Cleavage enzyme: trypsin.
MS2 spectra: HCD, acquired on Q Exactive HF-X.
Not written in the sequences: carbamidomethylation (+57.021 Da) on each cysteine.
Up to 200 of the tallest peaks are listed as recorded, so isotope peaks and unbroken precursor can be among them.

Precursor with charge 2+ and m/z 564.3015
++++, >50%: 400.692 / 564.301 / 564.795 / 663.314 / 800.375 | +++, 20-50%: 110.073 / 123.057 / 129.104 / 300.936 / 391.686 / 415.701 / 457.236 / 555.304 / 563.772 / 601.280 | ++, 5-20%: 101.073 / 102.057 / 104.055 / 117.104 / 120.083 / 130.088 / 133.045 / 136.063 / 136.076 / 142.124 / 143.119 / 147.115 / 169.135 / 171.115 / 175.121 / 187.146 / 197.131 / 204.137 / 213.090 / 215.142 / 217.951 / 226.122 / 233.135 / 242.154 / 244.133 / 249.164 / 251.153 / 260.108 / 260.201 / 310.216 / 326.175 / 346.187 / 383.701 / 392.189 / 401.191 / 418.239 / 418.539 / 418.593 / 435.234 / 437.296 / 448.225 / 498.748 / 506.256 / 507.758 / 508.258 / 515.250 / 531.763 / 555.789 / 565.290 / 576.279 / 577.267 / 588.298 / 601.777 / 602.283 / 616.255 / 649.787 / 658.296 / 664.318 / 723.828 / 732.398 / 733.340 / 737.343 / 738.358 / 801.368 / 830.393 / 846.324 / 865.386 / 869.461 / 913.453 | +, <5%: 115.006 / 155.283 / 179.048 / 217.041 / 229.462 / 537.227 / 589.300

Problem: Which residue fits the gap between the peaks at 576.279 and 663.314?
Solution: The difference is 87.035, which corresponds to serine (S), residue mass 87.032.

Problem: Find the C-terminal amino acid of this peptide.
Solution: Arginine (R)

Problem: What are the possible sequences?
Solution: LTIHSTEGNR - 99%

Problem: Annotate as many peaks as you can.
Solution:
ion	m/z
immonium E	102.057
immonium H	110.073
y1	175.121
a2	187.146
b2-H2O	197.131
b2	215.142
internal-IH	251.153
b3-H2O	310.216
y3	346.187
y7-H2O^2+	391.686
y7-H2O^2+ isotope	392.189
y7^2+	400.692
y7^2+ isotope	401.191
y8-H2O^2+	448.225
y8^2+	457.236
y9-H2O^2+	498.748
y9^2+	507.758
y9^2+ isotope	508.258
prec-NH3^2+	555.789
prec^2+	564.301
y5	576.279
y6	663.314
y6 isotope	664.318
y7	800.375
y8	913.453

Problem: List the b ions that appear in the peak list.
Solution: b2.